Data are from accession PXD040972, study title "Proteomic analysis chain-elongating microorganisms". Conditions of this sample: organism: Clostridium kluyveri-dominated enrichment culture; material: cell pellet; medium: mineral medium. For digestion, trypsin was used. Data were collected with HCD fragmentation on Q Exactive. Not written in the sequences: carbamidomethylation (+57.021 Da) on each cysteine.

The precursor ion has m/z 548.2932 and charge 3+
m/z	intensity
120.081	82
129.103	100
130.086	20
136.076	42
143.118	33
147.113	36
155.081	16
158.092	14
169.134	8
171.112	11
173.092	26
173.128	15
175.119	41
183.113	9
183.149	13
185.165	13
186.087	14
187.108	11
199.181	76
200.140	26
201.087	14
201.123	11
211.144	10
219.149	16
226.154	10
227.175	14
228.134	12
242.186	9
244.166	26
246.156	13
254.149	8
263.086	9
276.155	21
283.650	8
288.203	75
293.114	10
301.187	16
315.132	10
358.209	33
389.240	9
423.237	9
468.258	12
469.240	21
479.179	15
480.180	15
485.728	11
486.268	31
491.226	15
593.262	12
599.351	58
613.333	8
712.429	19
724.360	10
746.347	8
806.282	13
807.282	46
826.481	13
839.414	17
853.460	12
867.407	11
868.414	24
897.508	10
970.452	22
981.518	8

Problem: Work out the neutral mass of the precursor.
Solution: 1641.858 Da, obtained as 3 × (m/z − 1.00728).

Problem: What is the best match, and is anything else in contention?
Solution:
1. GIKDCTAANLLQGGPK | 0.99

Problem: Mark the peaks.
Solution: 129.103 [y1-H2O], 130.086 [y1-NH3], 143.118 [a2], 147.113 [y1], 171.112 [b2], 226.154 [y2-H2O], 244.166 [y2], 301.187 [y3], 358.209 [y4], 469.240 [y5-NH3], 486.268 [y5], 599.351 [y6], 712.429 [y7], 746.347 [b7], 826.481 [y8], 897.508 [y9]

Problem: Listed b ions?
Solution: b2 and b7.

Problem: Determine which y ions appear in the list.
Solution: y1, y2, y3, y4, y5, y6, y7, y8 and y9.

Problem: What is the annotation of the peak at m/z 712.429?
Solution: m/z 712.429 is identified as y7, representing the last 7 residues (LLQGGPK), charge 1+.